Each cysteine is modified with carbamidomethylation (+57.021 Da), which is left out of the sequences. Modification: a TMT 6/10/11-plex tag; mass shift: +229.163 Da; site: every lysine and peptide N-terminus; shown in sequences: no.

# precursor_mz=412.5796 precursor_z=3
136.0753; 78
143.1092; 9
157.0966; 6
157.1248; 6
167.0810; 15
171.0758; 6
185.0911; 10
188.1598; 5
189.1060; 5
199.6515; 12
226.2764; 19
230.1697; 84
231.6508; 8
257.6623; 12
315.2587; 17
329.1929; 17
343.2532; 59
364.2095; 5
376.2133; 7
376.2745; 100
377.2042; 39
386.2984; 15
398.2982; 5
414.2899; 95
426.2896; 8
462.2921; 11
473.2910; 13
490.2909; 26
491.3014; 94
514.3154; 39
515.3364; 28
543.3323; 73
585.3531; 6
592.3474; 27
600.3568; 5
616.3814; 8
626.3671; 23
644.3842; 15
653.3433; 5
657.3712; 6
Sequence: LAETTDK [0.99]
PTMs: only the fixed ones
Calculated monoisotopic mass: 1234.7175 Da
Precursor mass error: -0.4 ppm
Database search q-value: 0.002
From protein: Tyrosine-protein phosphatase non-receptor type 11 (PTPN11, Q06124)
Position in protein: 236-242
Species: Homo sapiens
Identified fragments:
376.2745,y1
414.2899,b2
491.3014,y2
230.1697,intact tag
543.3323,b3
343.2532,b1
515.3364,a3
592.3474,y3
626.3671,b4-H2O
315.2587,a1
386.2984,a2
644.3842,b4
473.2910,y2-H2O
616.3814,a4

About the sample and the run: Organism: Homo sapiens. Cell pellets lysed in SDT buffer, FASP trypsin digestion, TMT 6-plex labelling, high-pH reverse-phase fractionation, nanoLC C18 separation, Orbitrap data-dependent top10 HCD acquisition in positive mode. Experimental condition: strain: SaOS-2; material: osteosarcoma cells; tmt mix: MST4 overexpression and empty vector control, three replicates each. Peptides were generated by digestion with trypsin. The spectra come from Orbitrap Fusion, and fragmentation was by HCD.